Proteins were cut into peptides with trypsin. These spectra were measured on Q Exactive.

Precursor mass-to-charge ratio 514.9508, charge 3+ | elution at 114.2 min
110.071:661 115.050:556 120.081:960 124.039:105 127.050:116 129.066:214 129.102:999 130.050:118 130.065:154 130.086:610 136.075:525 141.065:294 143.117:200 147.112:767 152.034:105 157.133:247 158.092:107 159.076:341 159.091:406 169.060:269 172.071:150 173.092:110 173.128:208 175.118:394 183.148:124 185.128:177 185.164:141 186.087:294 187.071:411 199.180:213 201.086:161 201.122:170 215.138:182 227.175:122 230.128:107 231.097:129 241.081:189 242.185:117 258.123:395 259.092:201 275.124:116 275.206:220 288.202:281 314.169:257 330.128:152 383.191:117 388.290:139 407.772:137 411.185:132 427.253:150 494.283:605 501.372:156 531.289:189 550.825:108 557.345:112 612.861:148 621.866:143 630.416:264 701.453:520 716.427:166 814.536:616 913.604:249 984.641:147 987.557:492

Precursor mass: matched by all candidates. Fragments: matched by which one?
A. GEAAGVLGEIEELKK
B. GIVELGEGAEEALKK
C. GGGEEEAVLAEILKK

Chosen: C (GGGEEEAVLAEILKK).

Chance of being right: 99%
Matched peaks: y1 +K (147.11), y2 +K (275.21), y3 +L (388.29), y4 +I (501.37), y5 +E (630.42), y6 +A (701.45), y7 +L (814.54), y7^2 (407.77), y8 +V (913.60), y9 +A (984.64), y10^2 +E (557.35), y11^2 +E (621.87), b2 +GG (115.05), b3 +G (172.07), y1-18 (129.10), y1-17 (130.09), y11-18^2 (612.86), int. LAE (314.17), int. EEA (330.13), int. LAEI (427.25)